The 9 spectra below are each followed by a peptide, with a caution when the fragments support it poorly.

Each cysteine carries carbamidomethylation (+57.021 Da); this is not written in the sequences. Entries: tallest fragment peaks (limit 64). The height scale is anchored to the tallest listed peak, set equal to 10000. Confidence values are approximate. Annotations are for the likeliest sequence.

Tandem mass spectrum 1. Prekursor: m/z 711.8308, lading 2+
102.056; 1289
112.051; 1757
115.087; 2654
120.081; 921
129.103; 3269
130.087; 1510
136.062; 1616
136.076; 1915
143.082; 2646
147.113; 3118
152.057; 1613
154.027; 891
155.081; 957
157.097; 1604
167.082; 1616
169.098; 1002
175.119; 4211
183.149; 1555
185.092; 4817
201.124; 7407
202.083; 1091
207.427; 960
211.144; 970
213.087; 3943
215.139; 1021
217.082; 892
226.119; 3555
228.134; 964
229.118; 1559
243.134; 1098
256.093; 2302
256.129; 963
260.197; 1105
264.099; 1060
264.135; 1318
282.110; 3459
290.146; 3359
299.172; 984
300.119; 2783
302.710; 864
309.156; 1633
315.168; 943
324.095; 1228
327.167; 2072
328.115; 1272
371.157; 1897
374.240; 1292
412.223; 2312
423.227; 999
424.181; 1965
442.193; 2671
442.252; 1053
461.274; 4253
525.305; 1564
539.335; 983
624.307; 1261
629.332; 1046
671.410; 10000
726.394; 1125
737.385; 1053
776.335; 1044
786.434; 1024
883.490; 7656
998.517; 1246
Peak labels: y1 = 147.11 | y2 = 260.20 | y3 = 374.24 | y4 = 461.27 | y6 = 671.41 | y7 = 786.43 | y8 = 883.49 | y8++ = 442.25 | y9 = 998.52 | b2 = 143.08 | b3 = 324.10 | y1-H2O = 129.10 | y1-NH3 = 130.09 | b3-H3PO4 = 226.12 | b4-H3PO4 = 327.17 | b5-H3PO4 = 442.19 | a2 = 115.09 | internal ISN = 315.17 | internal DPD = 328.12 | internal PISN = 412.22 | internal PDPI = 423.23 | internal PISNI = 525.31
ID: AAT[Phospho]TDPDPISNIK [probable]
Mods: phosphorylation on T3; Formula: C57H96N15O25P; Precursor error: +2.2 ppm

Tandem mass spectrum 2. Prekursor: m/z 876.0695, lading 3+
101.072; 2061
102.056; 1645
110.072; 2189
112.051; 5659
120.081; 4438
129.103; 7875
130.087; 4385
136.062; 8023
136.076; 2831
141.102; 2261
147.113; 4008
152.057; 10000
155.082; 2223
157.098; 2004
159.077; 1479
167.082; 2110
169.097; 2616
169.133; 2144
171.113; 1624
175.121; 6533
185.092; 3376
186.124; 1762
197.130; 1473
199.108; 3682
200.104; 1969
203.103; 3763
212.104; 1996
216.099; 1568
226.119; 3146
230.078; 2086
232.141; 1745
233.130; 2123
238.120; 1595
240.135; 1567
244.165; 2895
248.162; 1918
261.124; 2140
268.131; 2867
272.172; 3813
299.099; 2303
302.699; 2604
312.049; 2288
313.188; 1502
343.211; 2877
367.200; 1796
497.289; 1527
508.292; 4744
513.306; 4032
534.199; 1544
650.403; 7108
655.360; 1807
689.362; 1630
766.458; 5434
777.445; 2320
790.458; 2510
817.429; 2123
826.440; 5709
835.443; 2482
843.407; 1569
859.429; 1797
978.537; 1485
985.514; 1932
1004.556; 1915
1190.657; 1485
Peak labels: y1 = 147.11 | y2 = 248.16 | y5 = 513.31 | y7 = 766.46 | b2 = 203.10 | y1-H2O = 129.10 | y1-NH3 = 130.09 | b2-H2O = 185.09 | p-H3PO4+++ = 843.41
ID: TTNDSVLTDTGDDLSGST[Phospho]PRPPATK [unlikely]; else TTNDSVLTDTGDDLS[Phospho]GSTPRPPATK [unlikely]; else TTNDSVLTDTGDDLSGS[Phospho]TPRPPATK [unlikely]
Too few site-determining ions to place the modification firmly.

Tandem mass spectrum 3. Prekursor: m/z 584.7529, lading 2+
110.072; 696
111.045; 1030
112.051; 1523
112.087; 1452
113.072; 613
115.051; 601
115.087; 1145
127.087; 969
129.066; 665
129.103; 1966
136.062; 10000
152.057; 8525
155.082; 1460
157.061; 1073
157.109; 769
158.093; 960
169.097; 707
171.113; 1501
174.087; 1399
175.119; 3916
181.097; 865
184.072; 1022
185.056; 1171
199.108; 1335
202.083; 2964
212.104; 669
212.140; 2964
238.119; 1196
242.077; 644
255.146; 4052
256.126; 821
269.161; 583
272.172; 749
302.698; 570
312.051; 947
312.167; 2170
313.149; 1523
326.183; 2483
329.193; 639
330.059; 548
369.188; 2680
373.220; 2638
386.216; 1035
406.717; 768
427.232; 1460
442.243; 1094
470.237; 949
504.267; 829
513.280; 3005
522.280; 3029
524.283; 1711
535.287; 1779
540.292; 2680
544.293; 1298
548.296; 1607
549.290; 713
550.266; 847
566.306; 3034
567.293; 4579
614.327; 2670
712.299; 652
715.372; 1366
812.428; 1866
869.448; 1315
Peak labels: y1 = 175.12 | y3 = 373.22 | y6 = 712.30 | b2 = 202.08 | y1-H2O = 157.11 | y1-NH3 = 158.09 | y4-H3PO4 = 442.24 | y5-H3PO4 = 513.28 | y6-H3PO4 = 614.33 | y7-H3PO4 = 715.37 | y8-H3PO4 = 812.43 | y8-H3PO4++ = 406.72 | y9-H3PO4 = 869.45 | b2-H2O = 184.07 | b2-NH3 = 185.06 | b3-NH3 = 242.08 | a2 = 174.09 | immonium R-NH3 = 112.09
ID: NSGPTTAS[Phospho]PTR [confident]
Mods: phosphorylation on S8; Formula: C43H74N15O21P; Precursor error: -0.8 ppm

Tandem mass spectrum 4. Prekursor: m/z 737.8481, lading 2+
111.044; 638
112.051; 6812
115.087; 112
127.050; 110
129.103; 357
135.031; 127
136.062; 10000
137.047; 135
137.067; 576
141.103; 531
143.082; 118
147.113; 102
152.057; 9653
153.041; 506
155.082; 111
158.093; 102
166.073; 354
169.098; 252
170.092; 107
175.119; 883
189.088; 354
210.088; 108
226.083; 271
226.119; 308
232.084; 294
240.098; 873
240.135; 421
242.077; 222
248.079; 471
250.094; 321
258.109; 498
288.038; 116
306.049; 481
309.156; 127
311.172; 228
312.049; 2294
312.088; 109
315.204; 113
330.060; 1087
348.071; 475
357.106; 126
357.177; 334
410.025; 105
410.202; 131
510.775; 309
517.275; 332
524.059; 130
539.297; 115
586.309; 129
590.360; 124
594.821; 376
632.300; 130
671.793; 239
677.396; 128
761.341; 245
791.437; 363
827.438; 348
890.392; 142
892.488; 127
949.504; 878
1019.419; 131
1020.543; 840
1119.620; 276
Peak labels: y1 = 175.12 | y5 = 590.36 | y6 = 677.40 | y7 = 791.44 | y8 = 892.49 | y9 = 949.50 | y10 = 1020.54 | y10++ = 510.78 | y11 = 1119.62 | b2 = 189.09 | y1-NH3 = 158.09 | y12-H3PO4++ = 594.82 | b3-H3PO4 = 258.11 | b4-H3PO4 = 357.18
ID: STS[Phospho]VAGTNSSSIKR [probable]
Mods: phosphorylation on S3; Formula: C55H100N19O26P; Precursor error: -0.5 ppm

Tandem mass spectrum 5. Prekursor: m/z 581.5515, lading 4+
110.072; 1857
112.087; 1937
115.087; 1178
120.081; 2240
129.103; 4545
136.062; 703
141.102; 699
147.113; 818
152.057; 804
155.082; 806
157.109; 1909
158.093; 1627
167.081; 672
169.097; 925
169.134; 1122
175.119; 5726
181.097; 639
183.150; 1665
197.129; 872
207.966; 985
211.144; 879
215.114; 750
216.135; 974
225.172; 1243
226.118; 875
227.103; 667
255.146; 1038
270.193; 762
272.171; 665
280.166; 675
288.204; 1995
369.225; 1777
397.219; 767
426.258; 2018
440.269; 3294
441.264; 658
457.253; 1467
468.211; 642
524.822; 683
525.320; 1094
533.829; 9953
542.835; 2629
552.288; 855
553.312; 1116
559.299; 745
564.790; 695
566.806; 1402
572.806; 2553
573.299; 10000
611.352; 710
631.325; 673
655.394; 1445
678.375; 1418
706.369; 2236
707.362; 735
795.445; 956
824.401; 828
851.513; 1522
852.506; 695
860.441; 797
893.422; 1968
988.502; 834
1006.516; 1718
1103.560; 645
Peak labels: y1 = 175.12 | y2 = 272.17 | y4 = 440.27 | y6 = 655.39 | y8 = 851.51 | y8++ = 426.26 | b2 = 226.12 | y1-H2O = 157.11 | y1-NH3 = 158.09 | y2-NH3 = 255.15 | y7-NH3++ = 369.23 | y11-NH3++ = 553.31 | b11-H3PO4 = 1103.56 | b11-H3PO4++ = 552.29 | immonium R-NH3 = 112.09
ID: QPS[Phospho]PGKAPETQLGTPVSKPAPR [likely]; else QPSPGKAPETQLGT[Phospho]PVSKPAPR [unlikely]; else QPSPGKAPET[Phospho]QLGTPVSKPAPR [unlikely]
Too few site-determining ions to place the modification firmly.

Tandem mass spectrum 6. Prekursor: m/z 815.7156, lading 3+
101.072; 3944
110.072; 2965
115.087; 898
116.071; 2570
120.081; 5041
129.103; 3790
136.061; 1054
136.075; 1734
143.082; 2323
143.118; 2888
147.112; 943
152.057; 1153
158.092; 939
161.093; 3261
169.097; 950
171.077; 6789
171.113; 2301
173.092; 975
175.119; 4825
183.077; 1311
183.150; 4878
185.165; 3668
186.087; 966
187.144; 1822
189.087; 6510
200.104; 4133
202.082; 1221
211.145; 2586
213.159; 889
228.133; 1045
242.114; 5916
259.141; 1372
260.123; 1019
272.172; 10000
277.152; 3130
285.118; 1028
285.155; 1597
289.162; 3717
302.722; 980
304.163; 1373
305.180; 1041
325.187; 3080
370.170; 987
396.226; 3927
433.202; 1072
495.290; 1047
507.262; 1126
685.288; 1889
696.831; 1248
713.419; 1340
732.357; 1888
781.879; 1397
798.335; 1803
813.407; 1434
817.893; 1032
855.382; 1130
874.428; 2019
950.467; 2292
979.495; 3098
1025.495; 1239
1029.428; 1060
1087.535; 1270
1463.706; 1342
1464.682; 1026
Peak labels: y1 = 175.12 | y2 = 304.16 | y3 = 433.20 | y5 = 685.29 | y9 = 1029.43 | b2 = 213.16 | y1-NH3 = 158.09 | b7-H3PO4 = 713.42 | a2 = 185.17 | immonium H = 110.07 | immonium F = 120.08
ID: LVGFARS[Phospho]PPPSLNGTADHDEER [likely]; else LVGFARSPPPS[Phospho]LNGTADHDEER [unlikely]
Too few site-determining ions to place the modification firmly.

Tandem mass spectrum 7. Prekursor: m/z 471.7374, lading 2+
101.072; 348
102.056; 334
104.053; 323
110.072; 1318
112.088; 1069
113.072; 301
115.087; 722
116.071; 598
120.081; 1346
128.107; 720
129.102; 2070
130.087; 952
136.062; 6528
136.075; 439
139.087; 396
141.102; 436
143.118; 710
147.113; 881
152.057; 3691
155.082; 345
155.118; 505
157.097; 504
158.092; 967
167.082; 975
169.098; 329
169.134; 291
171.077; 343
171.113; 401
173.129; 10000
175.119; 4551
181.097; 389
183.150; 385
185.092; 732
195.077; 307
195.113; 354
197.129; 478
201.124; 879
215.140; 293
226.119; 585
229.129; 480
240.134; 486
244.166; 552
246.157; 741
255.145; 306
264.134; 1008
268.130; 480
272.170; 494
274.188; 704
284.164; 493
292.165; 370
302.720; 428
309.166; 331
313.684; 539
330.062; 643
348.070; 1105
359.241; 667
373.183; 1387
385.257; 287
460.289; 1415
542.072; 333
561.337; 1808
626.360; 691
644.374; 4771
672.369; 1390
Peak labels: y1 = 175.12 | y2 = 246.16 | y3 = 359.24 | y4 = 460.29 | y5 = 561.34 | b2 = 201.12 | y1-NH3 = 158.09 | y2-NH3 = 229.13 | y5-H2O++ = 272.17 | y6-H3PO4 = 644.37 | b3-H3PO4 = 284.16 | a2 = 173.13 | immonium R-NH3 = 112.09
ID: SIT[Phospho]TTLAR [confident]
Mods: phosphorylation on T3; Formula: C36H68N11O16P; Precursor error: +2.1 ppm

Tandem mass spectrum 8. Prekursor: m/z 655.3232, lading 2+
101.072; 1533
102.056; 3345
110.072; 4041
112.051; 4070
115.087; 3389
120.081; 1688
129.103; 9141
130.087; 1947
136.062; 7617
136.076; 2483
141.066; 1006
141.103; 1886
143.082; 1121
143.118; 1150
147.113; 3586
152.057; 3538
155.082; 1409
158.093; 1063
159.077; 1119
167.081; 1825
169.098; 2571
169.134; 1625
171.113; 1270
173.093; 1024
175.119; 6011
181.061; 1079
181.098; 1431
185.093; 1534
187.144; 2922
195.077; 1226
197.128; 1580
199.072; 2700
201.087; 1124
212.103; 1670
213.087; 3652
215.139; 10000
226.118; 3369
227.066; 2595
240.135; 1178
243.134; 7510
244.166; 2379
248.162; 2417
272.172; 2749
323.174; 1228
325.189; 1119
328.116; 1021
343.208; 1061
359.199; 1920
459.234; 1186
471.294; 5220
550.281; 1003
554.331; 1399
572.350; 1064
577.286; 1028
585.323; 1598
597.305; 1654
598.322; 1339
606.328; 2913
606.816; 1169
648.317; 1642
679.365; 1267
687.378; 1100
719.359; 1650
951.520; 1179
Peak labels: y1 = 147.11 | y4 = 471.29 | y5 = 572.35 | b2 = 243.13 | y1-H2O = 129.10 | y1-NH3 = 130.09 | y5-H2O = 554.33 | a2 = 215.14 | p-H3PO4++ = 606.33 | internal PNL = 325.19 | immonium E = 102.06
ID: IELGT[Phospho]GSTPNLK [likely]; else IELGTGST[Phospho]PNLK [unlikely]; else IELGTGS[Phospho]TPNLK [unlikely]
Too few site-determining ions to place the modification firmly.

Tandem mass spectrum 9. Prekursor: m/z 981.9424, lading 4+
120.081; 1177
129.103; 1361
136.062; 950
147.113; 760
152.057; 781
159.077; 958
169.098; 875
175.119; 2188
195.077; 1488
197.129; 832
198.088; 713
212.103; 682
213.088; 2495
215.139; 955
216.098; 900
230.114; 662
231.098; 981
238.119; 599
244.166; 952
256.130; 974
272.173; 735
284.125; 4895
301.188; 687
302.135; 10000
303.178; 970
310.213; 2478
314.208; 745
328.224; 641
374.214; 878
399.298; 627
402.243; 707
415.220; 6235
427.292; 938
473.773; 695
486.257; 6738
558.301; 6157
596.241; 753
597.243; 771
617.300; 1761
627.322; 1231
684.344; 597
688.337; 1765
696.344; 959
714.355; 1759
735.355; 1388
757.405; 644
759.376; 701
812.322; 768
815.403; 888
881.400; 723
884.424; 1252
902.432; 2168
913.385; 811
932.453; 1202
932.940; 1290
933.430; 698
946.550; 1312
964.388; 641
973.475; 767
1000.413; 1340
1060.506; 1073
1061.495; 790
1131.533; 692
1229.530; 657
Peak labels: y1 = 175.12 | y2 = 303.18 | y3 = 374.21 | y5 = 558.30 | y7 = 812.32 | y8 = 913.39 | y9 = 1000.41 | y12 = 1229.53 | b2 = 231.10 | b3 = 302.14 | b4 = 415.22 | b5 = 486.26 | b6 = 617.30 | b7 = 688.34 | b8 = 759.38 | y6-H3PO4 = 627.32 | y7-H3PO4 = 714.36 | y8-H3PO4 = 815.40 | y9-H3PO4 = 902.43 | y10-H3PO4 = 973.48 | y11-H3PO4 = 1060.51 | y12-H3PO4 = 1131.53 | b2-H2O = 213.09 | b3-H2O = 284.13 | internal AS = 159.08 | internal PA = 169.10 | internal NT-H2O = 198.09 | internal PN = 212.10 | internal NT = 216.10 | internal AAS = 230.11 | internal ASP-H2O = 238.12 | internal ASP = 256.13
ID: [Acetyl]-STAIAMAASPAPHDRPNYGSDVSANTAASASTSS[Phospho]PSAQR [probable]
Mods: acetylation on the N-terminus and phosphorylation on S34; Formula: C157H251N50O64PS; Precursor error: +0.6 ppm

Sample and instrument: Sample organism: Neurospora crassa. The enzyme used for digestion was trypsin. Instrument: Q Exactive.